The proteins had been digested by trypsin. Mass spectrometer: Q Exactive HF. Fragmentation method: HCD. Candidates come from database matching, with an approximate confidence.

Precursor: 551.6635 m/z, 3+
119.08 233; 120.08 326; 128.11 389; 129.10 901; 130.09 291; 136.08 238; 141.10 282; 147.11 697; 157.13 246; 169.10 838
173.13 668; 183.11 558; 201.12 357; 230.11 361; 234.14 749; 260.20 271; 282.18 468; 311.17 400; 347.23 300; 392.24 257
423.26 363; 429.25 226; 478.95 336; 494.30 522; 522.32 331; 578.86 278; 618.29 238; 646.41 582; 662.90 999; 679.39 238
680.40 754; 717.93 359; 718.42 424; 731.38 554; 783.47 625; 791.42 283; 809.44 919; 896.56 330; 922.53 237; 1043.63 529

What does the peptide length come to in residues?
Peptide length = 15 residues.

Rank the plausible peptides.
VTQPAIFLHSVILSK - almost certain

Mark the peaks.
y12++ 662.90 | y1-H2O 129.10 | int(PA) 169.10 | y2 234.14 | y1 147.11 | a2 173.13 | y7 783.47 | y6 646.41 | b2-H2O 183.11 | y9 1043.63 | int(PAI) 282.18 | y13-NH3++ 718.42 | b3-H2O 311.17 | int(TQ) 230.11 | y13-H2O++ 717.93 | b2 201.12 | y9++ 522.32 | y8 896.56 | imm F 120.08 | y3 347.23 | y1-NH3 130.09 | int(PA-CO) 141.10 | y10++ 578.86 | y7++ 392.24 | int(PAIFLH) 679.39 | int(PAIF) 429.25
Probably mixed in: MTKEQLLESVAYLK [z=3] - y2 260.20 | y3 423.26 | y4 494.30 | b5 618.29 | y6 680.40 | b6 731.38 | y7 809.44 | y8 922.53